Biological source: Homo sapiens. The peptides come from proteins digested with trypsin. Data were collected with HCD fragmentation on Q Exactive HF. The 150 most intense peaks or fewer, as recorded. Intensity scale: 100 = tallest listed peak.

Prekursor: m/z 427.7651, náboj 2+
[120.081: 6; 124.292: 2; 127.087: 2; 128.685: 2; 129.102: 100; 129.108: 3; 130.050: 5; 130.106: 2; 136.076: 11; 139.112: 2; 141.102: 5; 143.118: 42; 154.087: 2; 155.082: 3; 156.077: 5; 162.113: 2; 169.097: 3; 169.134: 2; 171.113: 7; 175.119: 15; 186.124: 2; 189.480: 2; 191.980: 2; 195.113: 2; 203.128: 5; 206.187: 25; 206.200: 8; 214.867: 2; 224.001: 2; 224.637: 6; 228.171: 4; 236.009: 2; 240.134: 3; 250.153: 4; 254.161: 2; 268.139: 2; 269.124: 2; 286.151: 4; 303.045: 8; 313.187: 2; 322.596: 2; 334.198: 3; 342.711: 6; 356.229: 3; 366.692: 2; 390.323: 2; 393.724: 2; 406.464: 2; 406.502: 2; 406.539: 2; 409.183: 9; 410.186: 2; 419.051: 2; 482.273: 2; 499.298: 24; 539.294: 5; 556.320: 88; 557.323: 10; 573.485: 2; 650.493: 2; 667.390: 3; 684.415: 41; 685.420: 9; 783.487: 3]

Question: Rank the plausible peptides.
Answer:
1) AVKGPVQR (very high, 99%)

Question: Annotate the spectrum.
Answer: 556.32 = y5; 143.12 = a2; 684.42 = y6; 499.30 = y4; 175.12 = y1; 557.32 = y5 isotope; 685.42 = y6 isotope; 171.11 = b2; 342.71 = y6 2+; 539.29 = y5-NH3; 228.17 = internal VK; 250.15 = y4 2+; 286.15 = y2-NH3; 155.08 = internal GP; 334.20 = y6-NH3 2+; 356.23 = b4; 783.49 = y7; 667.39 = y6-NH3; 127.09 = internal GP-CO; 186.12 = internal KG; 482.27 = y4-NH3

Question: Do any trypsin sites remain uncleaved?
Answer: Missed cleavages: 1; C-terminal to K3.